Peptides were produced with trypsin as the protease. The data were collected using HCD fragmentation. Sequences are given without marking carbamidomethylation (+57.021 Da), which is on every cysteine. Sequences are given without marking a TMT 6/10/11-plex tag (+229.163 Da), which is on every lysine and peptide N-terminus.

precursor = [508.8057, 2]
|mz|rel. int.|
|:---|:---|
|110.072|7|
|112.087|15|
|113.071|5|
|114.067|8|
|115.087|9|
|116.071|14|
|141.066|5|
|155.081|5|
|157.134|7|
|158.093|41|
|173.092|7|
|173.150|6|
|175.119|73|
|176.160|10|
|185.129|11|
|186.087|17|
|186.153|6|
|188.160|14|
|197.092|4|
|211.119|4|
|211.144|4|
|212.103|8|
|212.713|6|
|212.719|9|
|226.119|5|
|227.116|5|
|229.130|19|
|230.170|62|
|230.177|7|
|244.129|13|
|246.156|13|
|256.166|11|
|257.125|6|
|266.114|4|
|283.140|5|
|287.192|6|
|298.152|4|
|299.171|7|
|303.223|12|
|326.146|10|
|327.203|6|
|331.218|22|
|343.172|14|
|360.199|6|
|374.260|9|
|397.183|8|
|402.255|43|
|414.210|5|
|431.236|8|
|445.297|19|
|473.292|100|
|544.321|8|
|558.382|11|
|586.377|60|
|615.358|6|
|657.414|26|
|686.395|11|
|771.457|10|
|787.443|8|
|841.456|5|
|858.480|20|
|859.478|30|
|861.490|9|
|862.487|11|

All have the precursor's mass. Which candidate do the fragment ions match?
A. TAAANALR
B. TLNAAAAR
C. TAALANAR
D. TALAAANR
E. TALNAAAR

C, namely TAALANAR. Compare the matched b and y ions: 7 for A, 5 for B, 13 for C, 9 for D and 7 for E.

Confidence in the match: 0.99
Marked peaks: {"y1+": 175.119, "y2+": 246.156, "y3+": 360.199, "y4+": 431.236, "y5+": 544.321, "y6+": 615.358, "y7+": 686.395, "b1+": 331.218, "b2+": 402.255, "b3+": 473.292, "b4+": 586.377, "b5+": 657.414, "b6+": 771.457, "y1-NH3+": 158.093, "y2-NH3+": 229.130, "y3-NH3+": 343.172, "y4-NH3+": 414.210, "a1+": 303.223, "a2+": 374.260, "a3+": 445.297, "a4+": 558.382, "internal AL-CO": 157.134, "internal AL": 185.129, "internal AN": 186.087, "internal AAL": 256.166, "internal ANA": 257.125, "internal LAN": 299.171, "internal AALA": 327.203, "immonium R-NH3": 112.087, "whole tag": 230.170}